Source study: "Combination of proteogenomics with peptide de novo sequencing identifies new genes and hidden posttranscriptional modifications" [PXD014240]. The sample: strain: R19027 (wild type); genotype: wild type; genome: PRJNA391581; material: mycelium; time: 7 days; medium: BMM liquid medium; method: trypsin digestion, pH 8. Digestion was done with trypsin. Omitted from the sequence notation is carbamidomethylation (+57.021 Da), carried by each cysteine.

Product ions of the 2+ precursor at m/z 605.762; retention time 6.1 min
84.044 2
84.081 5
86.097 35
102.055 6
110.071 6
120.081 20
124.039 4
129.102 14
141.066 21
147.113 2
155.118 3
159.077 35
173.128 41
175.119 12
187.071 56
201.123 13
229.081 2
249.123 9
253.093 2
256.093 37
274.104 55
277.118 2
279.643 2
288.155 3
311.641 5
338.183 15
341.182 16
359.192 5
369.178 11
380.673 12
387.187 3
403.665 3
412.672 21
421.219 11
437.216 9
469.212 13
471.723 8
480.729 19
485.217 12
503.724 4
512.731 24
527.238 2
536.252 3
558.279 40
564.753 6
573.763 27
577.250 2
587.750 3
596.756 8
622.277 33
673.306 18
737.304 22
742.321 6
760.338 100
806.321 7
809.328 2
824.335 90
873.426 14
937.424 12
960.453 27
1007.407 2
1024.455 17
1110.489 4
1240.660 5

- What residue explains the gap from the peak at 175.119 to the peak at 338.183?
  Peak-to-peak difference 163.064; matches tyrosine (Y), residue mass 163.063.

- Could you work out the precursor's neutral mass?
  Subtract 1.00728 from the m/z and multiply the result by 2: 1209.509 Da.

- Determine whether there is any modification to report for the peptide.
  Yep: oxidation on M8.

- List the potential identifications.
  1) GESISDHM[Oxidation]YR 0.99

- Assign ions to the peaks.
  m/z 175.119: y(1)
m/z 338.183: y(2)
m/z 485.217: y(3)
m/z 622.277: y(4)
m/z 737.304: y(5)
m/z 824.335: y(6)
m/z 412.672: y(6)++
m/z 937.424: y(7)
m/z 469.212: y(7)++
m/z 1024.455: y(8)
m/z 512.731: y(8)++
m/z 577.250: y(9)++
m/z 187.071: b(2)
m/z 274.104: b(3)
m/z 387.187: b(4)
m/z 421.219: y(3)-CH4SO
m/z 558.279: y(4)-CH4SO
m/z 673.306: y(5)-CH4SO
m/z 760.338: y(6)-CH4SO
m/z 806.321: y(6)-H2O
m/z 380.673: y(6)-CH4SO++
m/z 403.665: y(6)-H2O++
m/z 873.426: y(7)-CH4SO
m/z 437.216: y(7)-CH4SO++
m/z 960.453: y(8)-CH4SO
m/z 480.729: y(8)-CH4SO++
m/z 503.724: y(8)-H2O++
m/z 256.093: b(3)-H2O
m/z 369.178: b(4)-H2O
m/z 159.077: a(2)
m/z 359.192: a(4)
m/z 573.763: precursor-CH4SO++
m/z 596.756: precursor-H2O++
m/z 173.128: int SI-CO
m/z 201.123: int SI
m/z 253.093: int DH
m/z 288.155: int SIS
m/z 84.044: Imm-E-H2O
m/z 86.097: Imm-L/I
m/z 102.055: Imm-E
m/z 110.071: Imm-H